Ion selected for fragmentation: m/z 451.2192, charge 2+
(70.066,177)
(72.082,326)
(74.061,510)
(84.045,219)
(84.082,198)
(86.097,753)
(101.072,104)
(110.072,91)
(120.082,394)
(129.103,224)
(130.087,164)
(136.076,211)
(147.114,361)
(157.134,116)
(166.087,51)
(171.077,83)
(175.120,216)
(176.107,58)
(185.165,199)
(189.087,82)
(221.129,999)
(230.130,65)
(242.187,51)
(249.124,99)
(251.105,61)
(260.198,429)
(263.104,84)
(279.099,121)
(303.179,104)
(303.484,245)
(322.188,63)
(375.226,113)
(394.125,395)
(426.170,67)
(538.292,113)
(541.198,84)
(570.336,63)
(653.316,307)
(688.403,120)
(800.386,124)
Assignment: TFDYDIK
Probability: 0.98
Alternative assignments: none in contention
Modifications: none | Intensity explained: 71% | Cleavages seen: 6 of 6 | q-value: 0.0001 | Neutral mass: 900.424 Da | Order not fixed by the main ion series: none
Interpreted peaks:
147.11  y1
260.20  y2
375.23  y3
538.29  y4
653.32  y5
800.39  y6
249.12  b2
129.10  y1-H2O
130.09  y1-NH3
242.19  y2-H2O
74.06  a1
221.13  a2
251.11  int(DY-CO)
263.10  int(FD)
279.10  int(DY)
394.13  int(DYD)
426.17  int(FDY)
541.20  int(FDYD)
84.08  imm K-NH3
86.10  imm L/I
120.08  imm F
136.08  imm Y

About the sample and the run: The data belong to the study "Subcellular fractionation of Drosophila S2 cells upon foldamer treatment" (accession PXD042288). Taxon: Drosophila melanogaster. Recorded for this sample: material: cultured cells; medium: Schneider's Drosophila medium; time: 48 h. The protease used was trypsin. Fragmentation by HCD; spectra measured on Q Exactive HF.